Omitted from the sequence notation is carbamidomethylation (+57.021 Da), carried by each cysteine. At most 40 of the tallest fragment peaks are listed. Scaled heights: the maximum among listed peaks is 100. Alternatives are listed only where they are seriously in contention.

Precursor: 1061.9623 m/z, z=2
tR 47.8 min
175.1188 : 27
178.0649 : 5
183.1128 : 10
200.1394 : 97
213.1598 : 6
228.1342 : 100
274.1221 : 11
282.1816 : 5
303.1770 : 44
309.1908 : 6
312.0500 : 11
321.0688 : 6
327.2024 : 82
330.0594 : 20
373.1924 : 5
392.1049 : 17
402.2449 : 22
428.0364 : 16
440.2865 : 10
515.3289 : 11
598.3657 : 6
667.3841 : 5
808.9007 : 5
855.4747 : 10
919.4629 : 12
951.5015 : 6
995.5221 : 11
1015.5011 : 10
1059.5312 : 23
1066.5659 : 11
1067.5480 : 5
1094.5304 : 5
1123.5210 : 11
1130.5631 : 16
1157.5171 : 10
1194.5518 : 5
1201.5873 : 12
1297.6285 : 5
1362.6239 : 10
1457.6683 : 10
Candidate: NIVLCCAAGM[Oxidation]STS[Phospho]M[Oxidation]LVQR (prob. 40%); else NIVLCCAAGM[Oxidation]S[Phospho]TSM[Oxidation]LVQR (prob. 30%); else NIVLCCAAGM[Oxidation]ST[Phospho]SM[Oxidation]LVQR (prob. 25%)
These differ only in where the modification sits.
Measured neutral mass: 2121.910 Da
What each peak is (top candidate):
175.1188  y1
303.1770  y2
402.2449  y3
515.3289  y4
228.1342  b2
327.2024  b3
440.2865  b4
598.3657  y5-CH4SO
919.4629  y8-H3PO4
1123.5210  y10-H3PO4
1194.5518  y11-H3PO4
309.1908  b3-H2O
200.1394  a2
213.1598  int IV
274.1221  int LC
321.0688  int CC
373.1924  int VLC
392.1049  int CCA

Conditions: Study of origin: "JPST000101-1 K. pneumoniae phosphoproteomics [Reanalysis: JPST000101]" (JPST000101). Origin (species): Klebsiella pneumoniae. Experimental condition: extract: phosphopeptide enrichment. The proteins underwent trypsin digestion. Analysis was carried out on TripleTOF 5600.